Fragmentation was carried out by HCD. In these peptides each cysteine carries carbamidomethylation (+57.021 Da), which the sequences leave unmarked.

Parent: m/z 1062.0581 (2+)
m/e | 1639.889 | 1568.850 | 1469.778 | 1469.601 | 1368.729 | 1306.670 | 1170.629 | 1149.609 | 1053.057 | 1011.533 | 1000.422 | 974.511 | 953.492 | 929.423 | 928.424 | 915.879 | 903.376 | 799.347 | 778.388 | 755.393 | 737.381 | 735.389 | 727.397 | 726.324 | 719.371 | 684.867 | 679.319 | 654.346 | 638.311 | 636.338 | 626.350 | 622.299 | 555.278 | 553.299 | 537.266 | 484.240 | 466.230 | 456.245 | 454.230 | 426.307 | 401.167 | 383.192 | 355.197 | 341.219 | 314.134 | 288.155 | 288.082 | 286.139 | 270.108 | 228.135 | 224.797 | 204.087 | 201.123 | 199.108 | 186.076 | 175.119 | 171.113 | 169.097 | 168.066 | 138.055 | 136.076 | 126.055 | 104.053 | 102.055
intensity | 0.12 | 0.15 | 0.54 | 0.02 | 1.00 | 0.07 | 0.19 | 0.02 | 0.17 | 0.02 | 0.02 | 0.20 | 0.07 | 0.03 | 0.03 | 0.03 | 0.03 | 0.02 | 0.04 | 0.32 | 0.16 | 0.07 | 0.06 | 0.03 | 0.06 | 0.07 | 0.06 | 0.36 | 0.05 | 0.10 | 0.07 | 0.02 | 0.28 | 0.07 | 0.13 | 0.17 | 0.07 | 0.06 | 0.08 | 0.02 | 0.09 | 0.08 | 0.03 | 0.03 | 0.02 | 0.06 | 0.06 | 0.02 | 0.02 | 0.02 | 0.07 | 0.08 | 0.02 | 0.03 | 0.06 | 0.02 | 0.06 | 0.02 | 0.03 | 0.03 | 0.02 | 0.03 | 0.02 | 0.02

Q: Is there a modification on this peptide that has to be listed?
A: No, none to report.

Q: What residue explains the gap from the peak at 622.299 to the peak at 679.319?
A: A gap of 57.020 fits glycine (G), residue mass 57.021.

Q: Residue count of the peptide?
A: A total of 21 residues.

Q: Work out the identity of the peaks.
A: 175.119 is y1, 622.299 is y5, 679.319 is y6, 778.388 is y7, 974.511 is y9, 1170.629 is y11, 636.338 is y12++, 1368.729 is y13, 684.867 is y13++, 1469.778 is y14, 735.389 is y14++, 1568.850 is y15, 1639.889 is y16, 1011.533 is y20++, 199.108 is b2, 314.134 is b3, 484.240 is b5, 555.278 is b6, 654.346 is b7, 755.393 is b8, 953.492 is b10, 1149.609 is b12, 466.230 is b5-H2O, 537.266 is b6-H2O, 737.381 is b8-H2O, 171.113 is a2, 286.139 is a3, 456.245 is a5, 626.350 is a7, 727.397 is a8, 1053.057 is precursor-H2O++, 201.123 is int VT, 270.108 is int PDG, 341.219 is int GLAV, 383.192 is int PDGL, 454.230 is int PDGLA, 553.299 is int PDGLAV, 104.053 is immonium M

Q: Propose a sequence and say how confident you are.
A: TPDGLAVTPTPVPVVGSQMTR (99%)